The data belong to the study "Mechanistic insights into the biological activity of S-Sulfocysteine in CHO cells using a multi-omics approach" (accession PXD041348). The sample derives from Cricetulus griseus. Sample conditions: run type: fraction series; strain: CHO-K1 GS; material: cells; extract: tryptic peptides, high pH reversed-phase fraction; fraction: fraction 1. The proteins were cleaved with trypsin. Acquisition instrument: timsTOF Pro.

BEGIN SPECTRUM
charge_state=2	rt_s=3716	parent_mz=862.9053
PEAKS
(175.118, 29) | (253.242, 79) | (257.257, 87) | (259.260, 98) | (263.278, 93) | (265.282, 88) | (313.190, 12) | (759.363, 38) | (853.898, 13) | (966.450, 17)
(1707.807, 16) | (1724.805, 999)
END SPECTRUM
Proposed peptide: (+304.21)-SGSEWDSPSPSER 60%; none of these 40%
Measured neutral mass: 1723.796 Da
What each peak is:
175.118,y1
759.363,y7
853.898,precursor-H2O 2+
966.450,b6
1724.805,precursor